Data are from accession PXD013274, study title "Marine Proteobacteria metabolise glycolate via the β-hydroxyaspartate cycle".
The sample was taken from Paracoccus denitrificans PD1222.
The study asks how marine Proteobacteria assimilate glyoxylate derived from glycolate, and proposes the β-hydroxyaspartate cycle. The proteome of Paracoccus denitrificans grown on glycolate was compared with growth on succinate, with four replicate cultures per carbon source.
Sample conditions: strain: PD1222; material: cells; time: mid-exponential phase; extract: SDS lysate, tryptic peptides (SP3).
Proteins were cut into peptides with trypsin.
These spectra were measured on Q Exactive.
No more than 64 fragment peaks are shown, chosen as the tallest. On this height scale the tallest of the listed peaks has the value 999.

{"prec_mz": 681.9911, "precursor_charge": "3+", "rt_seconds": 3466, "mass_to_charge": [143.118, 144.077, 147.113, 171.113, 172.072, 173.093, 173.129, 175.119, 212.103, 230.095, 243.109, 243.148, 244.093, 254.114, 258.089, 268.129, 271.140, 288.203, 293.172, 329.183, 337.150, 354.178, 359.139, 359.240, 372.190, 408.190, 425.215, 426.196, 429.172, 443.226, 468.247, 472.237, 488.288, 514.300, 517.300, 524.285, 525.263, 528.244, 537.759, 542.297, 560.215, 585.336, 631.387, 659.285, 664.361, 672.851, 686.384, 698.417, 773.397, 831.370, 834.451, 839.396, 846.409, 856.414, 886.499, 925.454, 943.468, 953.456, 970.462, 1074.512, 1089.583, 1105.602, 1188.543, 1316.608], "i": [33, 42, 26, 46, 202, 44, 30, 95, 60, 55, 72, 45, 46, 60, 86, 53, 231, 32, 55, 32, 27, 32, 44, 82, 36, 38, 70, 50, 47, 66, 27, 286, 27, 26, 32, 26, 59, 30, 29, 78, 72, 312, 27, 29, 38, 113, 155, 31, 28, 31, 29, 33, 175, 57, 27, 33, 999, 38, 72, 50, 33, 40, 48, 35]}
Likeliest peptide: NGVTAVGEGANMPC[Carbamidomethyl]TPEAIR - confident, 99%
Formula: C83H138N26O30S2; Calculated mass: 2042.9514 Da; Error: +0.1 ppm; Intensity explained: 82%; Protein's organism: Paracoccus denitrificans; Precursor neutral mass: 2042.951 Da; Stretches of unproven order: N1-G2, G7-E8, G9-A10
Fragment annotation: 143.118 (int(AV-28)); 144.077 (a(2)); 171.113 (int(AV)); 172.072 (b(2)); 173.093 (int(TA)); 175.119 (y(1)); 230.095 (int(PC[Carbamidomethyl]-28)); 243.109 (int(GAN)); 243.148 (a(3)); 244.093 (int(GEG)); 254.114 (b(3)-17); 258.089 (int(PC[Carbamidomethyl])); 271.140 (b(3)); 288.203 (y(2)); 293.172 (y(5)^2+); 329.183 (int(GVTA)); 354.178 (b(4)-18); 359.139 (int(PC[Carbamidomethyl]T)); 359.240 (y(3)); 372.190 (b(4)); 425.215 (b(5)-18); 426.196 (b(5)-17); 443.226 (b(5)); 472.237 (y(8)^2+); 488.288 (y(4)); 514.300 (a(6)); 524.285 (b(6)-18); 525.263 (b(6)-17); 537.759 (y(9)^2+); 542.297 (b(6)); 585.336 (y(5)); 686.384 (y(6)); 839.396 (b(10)-17); 846.409 (y(7)); 856.414 (b(10)); 925.454 (y(8)-18); 943.468 (y(8)); 970.462 (b(11)); 1074.512 (y(9)); 1188.543 (y(10)); 1316.608 (y(12))